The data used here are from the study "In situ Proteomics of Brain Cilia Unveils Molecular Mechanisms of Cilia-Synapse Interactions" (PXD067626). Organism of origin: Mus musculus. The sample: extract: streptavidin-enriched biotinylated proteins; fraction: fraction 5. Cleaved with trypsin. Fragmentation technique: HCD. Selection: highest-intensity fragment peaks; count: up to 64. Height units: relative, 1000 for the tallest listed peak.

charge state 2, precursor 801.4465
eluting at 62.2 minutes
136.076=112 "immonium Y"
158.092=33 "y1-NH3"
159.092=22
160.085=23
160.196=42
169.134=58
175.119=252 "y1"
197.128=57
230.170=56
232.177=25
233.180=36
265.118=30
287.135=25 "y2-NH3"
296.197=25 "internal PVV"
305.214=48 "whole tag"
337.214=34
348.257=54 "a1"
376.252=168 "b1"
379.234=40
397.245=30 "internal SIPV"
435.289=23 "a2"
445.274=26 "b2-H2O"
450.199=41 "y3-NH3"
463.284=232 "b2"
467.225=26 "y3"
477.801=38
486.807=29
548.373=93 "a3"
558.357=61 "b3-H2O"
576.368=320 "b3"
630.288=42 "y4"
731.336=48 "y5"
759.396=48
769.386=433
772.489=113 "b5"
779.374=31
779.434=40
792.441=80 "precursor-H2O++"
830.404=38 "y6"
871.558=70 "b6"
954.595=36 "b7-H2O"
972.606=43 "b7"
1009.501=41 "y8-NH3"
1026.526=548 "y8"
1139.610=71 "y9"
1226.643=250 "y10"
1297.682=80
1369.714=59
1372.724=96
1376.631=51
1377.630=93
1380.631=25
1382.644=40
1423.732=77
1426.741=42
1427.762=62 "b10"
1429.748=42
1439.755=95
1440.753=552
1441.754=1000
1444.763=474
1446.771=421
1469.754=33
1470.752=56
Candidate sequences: {"(tmtpro)-ASIPVVTYYER": "99%"}
Molecular formula: C68[13C]7H117N15[15N]2O21
Matched intensity: 41%
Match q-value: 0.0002
Organism: Mus musculus
Stretches of unproven order: P4-V5, Y9-E10